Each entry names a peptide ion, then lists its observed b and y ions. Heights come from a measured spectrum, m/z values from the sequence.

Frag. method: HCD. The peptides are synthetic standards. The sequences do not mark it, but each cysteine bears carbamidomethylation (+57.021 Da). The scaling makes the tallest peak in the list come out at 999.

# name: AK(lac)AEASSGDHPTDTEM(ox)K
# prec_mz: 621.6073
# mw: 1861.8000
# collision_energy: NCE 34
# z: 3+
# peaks
147.1128,"184"[y1+] 272.1605,"999"[b2+] 294.1482,"240"[y2+] 343.1976,"281"[b3+] 696.2908,"158"[y13++] 796.3307,"372"[y15++] 837.3658,"684"[y7+]

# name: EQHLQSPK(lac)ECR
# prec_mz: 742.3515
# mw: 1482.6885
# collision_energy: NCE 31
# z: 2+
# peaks
175.1190,"479"[y1+] 258.1085,"151"[b2+] 395.1674,"999"[b3+] 424.7002,"12"[y6++] 508.2514,"446"[b4+] 510.7591,"14"[b8++] 613.8010,"64"[y9++] 636.3100,"305"[b5+] 664.3083,"41"[y4+] 723.3420,"194"[b6+]
761.3610,"38"[y5+] 1020.5109,"52"[b8+] 1149.5535,"53"[b9+]

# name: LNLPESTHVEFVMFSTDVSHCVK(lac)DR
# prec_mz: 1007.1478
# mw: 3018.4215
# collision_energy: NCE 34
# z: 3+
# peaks
175.1190,"494"[y1+] 228.1343,"999"[b2+] 341.2183,"103"[b3+] 490.2620,"92"[y3+] 589.3304,"141"[y4+] 749.3740,"273"[b13++] 974.4615,"266"[b17++] 991.5208,"73"[b9+] 1216.0565,"192"[b21++] 1267.6317,"74"[b11+]
1366.7002,"83"[b12+] 1644.8091,"87"[b14+]